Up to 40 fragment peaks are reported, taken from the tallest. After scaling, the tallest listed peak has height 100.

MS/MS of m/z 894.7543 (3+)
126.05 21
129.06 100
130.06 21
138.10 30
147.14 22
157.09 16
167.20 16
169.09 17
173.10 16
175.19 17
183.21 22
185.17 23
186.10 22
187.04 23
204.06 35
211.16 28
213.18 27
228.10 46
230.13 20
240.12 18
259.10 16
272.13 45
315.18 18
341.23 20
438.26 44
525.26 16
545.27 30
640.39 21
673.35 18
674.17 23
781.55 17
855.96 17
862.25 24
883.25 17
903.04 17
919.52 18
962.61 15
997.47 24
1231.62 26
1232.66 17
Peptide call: VQLSQSHPIYISPHNNEAMPS[Phospho]PR [0.99]
Calculated mass: 2681.2421 Da | Error: -0.4 ppm | Bond coverage: 4 of 22 | Source protein: Retinoblastoma-like protein 2 (Rbl2, Q64700) | Protein positions: 1044-1066 | Taxon: Mus musculus | Order not shown by the fragments: V1-Q2, S4-S21
Ions assigned: [(157.09, "y1-H2O"), (175.19, "y1"), (228.10, "b2"), (272.13, "y2"), (341.23, "b3 or y3-H3PO4"), (438.26, "y4-H3PO4"), (640.39, "y6-H3PO4"), (781.55, "y20(3+)"), (862.25, "prec-H3PO4(3+)"), (883.25, "y8-H3PO4"), (962.61, "a9"), (997.47, "y9-H3PO4"), (1231.62, "y11-H3PO4")]

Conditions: Sample: Mus musculus. The mass spectrometer used for acquisition was Orbitrap Fusion Lumos. The fragment scans are low resolution (about ±0.5 m/z).